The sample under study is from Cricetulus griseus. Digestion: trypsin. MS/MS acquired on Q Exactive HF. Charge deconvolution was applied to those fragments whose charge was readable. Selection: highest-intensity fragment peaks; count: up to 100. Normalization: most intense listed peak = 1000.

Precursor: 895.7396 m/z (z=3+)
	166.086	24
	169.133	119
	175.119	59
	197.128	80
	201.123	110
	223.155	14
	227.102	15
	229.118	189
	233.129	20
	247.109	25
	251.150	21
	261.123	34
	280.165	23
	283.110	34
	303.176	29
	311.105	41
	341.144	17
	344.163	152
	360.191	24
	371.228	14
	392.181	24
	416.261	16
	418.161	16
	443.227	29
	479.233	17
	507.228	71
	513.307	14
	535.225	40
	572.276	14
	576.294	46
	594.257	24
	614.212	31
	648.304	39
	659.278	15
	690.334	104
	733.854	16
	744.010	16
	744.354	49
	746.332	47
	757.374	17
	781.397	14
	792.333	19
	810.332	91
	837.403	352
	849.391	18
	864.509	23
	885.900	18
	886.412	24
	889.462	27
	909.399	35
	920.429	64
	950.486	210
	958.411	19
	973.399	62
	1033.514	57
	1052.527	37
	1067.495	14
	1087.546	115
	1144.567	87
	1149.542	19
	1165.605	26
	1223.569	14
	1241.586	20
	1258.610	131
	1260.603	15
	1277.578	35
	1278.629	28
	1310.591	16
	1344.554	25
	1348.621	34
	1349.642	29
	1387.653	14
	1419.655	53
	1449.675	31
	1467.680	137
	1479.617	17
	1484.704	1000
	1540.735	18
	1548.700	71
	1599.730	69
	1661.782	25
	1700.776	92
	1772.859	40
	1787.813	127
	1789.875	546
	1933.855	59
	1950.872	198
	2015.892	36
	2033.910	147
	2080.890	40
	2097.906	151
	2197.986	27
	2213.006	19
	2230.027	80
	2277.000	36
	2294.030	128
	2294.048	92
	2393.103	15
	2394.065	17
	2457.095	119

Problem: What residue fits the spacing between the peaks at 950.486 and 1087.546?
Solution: gap=137.060; residue=histidine (H); residue mass=137.059

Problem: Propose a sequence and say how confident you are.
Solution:
1. VEYPVM[Oxidation]YSTDPENGHIFNC[Carbamidomethyl]IQR - very high

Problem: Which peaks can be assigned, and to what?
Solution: [(1484.70, "y12"), (837.40, "y6"), (950.49, "y7"), (1950.87, "y16"), (229.12, "b2"), (344.16, "PVM[Oxidation] internal"), (2097.91, "y17"), (2033.91, "y17-CH4SO"), (1467.68, "y12-NH3"), (1258.61, "y10"), (2294.03, "y19"), (1787.81, "y15"), (169.13, "PV-CO internal"), (2457.10, "y20"), (1087.55, "y8"), (201.12, "a2"), (690.33, "y5"), (1700.78, "y14"), (1144.57, "y9"), (197.13, "PV internal"), (2230.03, "y19-CH4SO"), (507.23, "YPVM[Oxidation] internal"), (1599.73, "y13"), (175.12, "y1"), (1933.86, "y16-NH3"), (576.29, "y4"), (311.11, "M[Oxidation]Y internal"), (535.23, "PENGH internal"), (2080.89, "y17-NH3"), (2277.00, "y19-NH3"), (283.11, "M[Oxidation]Y-CO internal"), (261.12, "YP internal"), (303.18, "y2"), (247.11, "VM[Oxidation] internal"), (594.26, "PVM[Oxidation]YS internal"), (392.18, "b3"), (360.19, "YPV internal"), (251.15, "HI internal"), (1241.59, "y10-NH3"), (233.13, "YP-CO internal"), (885.90, "y15-NH3^2+"), (341.14, "PEN internal"), (416.26, "y3"), (733.85, "y12-H2O^2+"), (2393.10, "y20-CH4SO"), (227.10, "PE internal"), (1387.65, "y11"), (223.16, "HI-CO internal")]

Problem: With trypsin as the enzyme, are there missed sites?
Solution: It has none.

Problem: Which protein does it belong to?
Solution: Glutathione S-transferase 3, mitochondrial (Mgst3, G3HPP3), residues 38 to 59.

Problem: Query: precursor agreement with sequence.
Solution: The m/z calculates to 895.7406, so the error is -1.1 ppm.

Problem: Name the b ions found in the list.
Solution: b2 and b3.